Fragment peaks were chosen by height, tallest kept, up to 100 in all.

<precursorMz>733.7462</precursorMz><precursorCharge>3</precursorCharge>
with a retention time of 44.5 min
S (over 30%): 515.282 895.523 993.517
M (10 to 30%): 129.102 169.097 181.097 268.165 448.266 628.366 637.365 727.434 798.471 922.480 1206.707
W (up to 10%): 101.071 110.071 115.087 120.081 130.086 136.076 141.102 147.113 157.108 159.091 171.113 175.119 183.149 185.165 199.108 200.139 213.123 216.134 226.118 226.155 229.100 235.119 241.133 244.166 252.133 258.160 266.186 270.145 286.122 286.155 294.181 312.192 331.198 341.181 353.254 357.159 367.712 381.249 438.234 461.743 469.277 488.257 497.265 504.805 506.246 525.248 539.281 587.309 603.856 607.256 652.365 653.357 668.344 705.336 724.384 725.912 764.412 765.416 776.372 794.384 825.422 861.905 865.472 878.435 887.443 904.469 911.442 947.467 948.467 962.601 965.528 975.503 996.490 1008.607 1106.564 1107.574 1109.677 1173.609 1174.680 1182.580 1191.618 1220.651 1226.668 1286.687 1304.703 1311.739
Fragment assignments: y1 at 147.113, y2 at 244.166, y3 at 331.198, y5 at 515.282, y6 at 628.366, y7 at 727.434, y8 at 798.471, y9 at 895.523, y9++ at 448.266, y10 at 1008.607, y10++ at 504.805, y12 at 1206.707, y12++ at 603.856, b2 at 200.139, b5 at 469.277, b7 at 637.365, b8++ at 367.712, b10 at 922.480, b10++ at 461.743, b11 at 993.517, b11++ at 497.265, b13 at 1191.618, b14 at 1304.703, y1-H2O at 129.102, y1-NH3 at 130.086, y2-H2O at 226.155, b10-H2O at 904.469, b11-H2O at 975.503, b11-H2O++ at 488.257, b13-H2O at 1173.609, b13-H2O++ at 587.309, b14-H2O at 1286.687, a11 at 965.528, AP-CO internal at 141.102, AP internal at 169.097, AV internal at 171.113, TP-H2O internal at 181.097, TP internal at 199.108, GAP internal at 226.118, PM internal at 229.100, PAT-H2O internal at 252.133, PAV internal at 268.165, PAT internal at 270.145, PMG internal at 286.122, PTL-H2O internal at 294.181, PTL internal at 312.192, APAT internal at 341.181, APMG internal at 357.159, LPAV internal at 381.249, PATPA internal at 438.234, PAPMGA internal at 525.248
Peptide call: KAPATPAPMGAPTLPAVIPSSPK - 0.99
Theoretical neutral mass: 2198.2133 Da | Error: +1.6 ppm | Matched intensity: 76% | Cleavages seen: 15 of 22 | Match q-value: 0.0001 | Neutral mass: 2198.217 Da | Order taken from the database: K1-A2, P3-T5, P6-A7, M9-G10, P12-T13, P19-S20

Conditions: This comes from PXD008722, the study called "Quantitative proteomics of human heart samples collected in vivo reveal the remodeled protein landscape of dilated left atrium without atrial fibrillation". Biological source: Homo sapiens. Sample details: material: right atrium biopsy; clinical group: mitral valve regurgitation; fraction: 5. Proteolysis: trypsin. Note that the data were acquired on Q Exactive with HCD fragmentation.